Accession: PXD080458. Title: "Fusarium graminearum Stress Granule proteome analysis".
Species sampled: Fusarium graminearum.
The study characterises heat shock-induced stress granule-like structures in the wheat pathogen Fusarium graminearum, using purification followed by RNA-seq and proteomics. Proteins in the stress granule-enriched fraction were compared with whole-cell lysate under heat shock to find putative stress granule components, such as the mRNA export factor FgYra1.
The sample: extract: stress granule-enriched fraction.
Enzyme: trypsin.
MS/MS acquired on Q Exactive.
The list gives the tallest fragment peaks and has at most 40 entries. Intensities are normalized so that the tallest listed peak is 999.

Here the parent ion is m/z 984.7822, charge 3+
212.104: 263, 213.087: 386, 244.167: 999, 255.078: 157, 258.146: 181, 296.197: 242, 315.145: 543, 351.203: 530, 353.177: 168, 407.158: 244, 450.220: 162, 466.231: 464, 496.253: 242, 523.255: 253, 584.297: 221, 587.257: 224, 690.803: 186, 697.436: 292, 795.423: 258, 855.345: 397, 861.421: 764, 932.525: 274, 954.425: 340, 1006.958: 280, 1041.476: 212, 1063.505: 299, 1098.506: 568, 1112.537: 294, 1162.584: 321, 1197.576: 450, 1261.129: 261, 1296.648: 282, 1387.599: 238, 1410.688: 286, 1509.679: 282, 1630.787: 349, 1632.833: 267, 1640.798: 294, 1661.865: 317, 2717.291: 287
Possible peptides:
1) GAWYALDSAC(cam)NLGYNVVGMDWLHDPK	probable
Formula: C133H190N34O39S2 | Calculated mass: 2951.3371 Da | Share of listed intensity explained: 32% | Backbone bonds with an ion: 10 of 25 | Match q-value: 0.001 | Source protein: Uroporphyrinogen decarboxylase (FUG_LOCUS580641, A0A2H3FUA0) | Protein's organism: Gibberella zeae | Measured neutral mass: 2951.325 Da | Order not fixed by the main ion series: G1-W3, Y4-L12, G13-Y14, M19-D20, W21-L22, H23-D24, P25-K26
Marked peaks: 244.17 y2, 1098.51 y9, 315.15 b3, 1197.58 y10, 1630.79 y14, 1410.69 y12, 1296.65 y11, 795.42 y6, 496.25 y4, 1041.48 y8